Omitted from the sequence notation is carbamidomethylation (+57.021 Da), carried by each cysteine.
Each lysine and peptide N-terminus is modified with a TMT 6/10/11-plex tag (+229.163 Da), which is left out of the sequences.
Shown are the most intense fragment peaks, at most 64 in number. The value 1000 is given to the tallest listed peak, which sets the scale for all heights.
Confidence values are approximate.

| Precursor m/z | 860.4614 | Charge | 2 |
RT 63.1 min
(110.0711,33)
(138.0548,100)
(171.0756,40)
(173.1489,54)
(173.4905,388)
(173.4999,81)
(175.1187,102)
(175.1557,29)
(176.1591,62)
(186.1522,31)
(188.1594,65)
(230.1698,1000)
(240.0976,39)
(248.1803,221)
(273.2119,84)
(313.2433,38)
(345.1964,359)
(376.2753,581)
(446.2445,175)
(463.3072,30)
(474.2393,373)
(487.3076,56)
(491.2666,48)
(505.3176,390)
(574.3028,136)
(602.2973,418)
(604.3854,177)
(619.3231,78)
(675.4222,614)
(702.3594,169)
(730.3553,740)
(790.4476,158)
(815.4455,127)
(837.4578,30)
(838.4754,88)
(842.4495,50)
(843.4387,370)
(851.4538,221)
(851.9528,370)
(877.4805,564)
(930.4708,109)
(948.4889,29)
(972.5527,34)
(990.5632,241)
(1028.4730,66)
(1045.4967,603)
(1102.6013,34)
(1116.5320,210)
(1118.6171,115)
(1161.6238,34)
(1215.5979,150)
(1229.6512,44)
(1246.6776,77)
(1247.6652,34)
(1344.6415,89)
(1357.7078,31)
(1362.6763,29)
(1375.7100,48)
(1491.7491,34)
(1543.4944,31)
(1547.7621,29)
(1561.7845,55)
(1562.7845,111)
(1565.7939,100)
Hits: {"DEQQISDAVEK": 0.99}
Modified residues: only the fixed ones
Mass error: -0.6 ppm
Explained intensity: 80%
Bonds covered: 10 of 10
Residues whose order the peaks leave open: none
Fragment assignments:
cleaved tag	230.1698
b1	345.1964
y1	376.2753
a2	446.2445
b2	474.2393
y2-H2O	487.3076
y2	505.3176
a3	574.3028
b3	602.2973
y3	604.3854
y4	675.4222
a4	702.3594
b4	730.3553
y5	790.4476
a5	815.4455
b5	843.4387
precursor-H2O++	851.4538
precursor-NH3++	851.9528
y6	877.4805
b6	930.4708
y7-H2O	972.5527
y7	990.5632
b7-NH3	1028.4730
b7	1045.4967
b8	1116.5320
y8	1118.6171
b9	1215.5979
y9-NH3	1229.6512
y9	1246.6776
b10	1344.6415
y10-H2O	1357.7078

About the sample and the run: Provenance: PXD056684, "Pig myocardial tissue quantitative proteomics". The origin of the sample is Sus scrofa domesticus. Sample details: strain: Large White; material: myocardial tissue. Protease: trypsin. Instrument used: Orbitrap Fusion. Fragmentation used: HCD.